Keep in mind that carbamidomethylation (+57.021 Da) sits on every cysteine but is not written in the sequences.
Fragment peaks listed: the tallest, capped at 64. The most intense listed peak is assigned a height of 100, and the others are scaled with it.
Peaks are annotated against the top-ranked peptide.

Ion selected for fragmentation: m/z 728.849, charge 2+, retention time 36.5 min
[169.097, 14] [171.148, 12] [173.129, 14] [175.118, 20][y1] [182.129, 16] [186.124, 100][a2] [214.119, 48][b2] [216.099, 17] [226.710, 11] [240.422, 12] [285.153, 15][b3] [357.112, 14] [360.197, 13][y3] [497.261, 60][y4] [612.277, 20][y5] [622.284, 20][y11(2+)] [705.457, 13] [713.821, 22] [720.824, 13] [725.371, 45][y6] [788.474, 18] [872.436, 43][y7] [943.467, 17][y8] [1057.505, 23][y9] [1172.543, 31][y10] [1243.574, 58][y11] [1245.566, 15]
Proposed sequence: NVADNAFLDHGQR, 99%
Modifications: none; Matched intensity: 73%; Taxon: Escherichia coli; Specificity: one end was not made by the enzyme; Residues the ladder does not order: N1-V2, G11-Q12

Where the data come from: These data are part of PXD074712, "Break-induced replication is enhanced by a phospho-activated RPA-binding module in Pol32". Organisms in this study: Escherichia coli and Saccharomyces cerevisiae. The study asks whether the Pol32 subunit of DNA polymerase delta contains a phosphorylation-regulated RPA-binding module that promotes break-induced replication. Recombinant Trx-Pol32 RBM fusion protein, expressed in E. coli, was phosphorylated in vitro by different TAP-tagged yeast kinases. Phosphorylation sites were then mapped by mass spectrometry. Sample details: material: recombinant Trx-Pol32 RBM (aa 248-264) fusion protein expressed in E. coli; treatment: in vitro kinase reaction with TAP-tagged Rim11. Protein digestion was performed with trypsin. Note that the data were acquired on Orbitrap Exploris 480 with HCD fragmentation.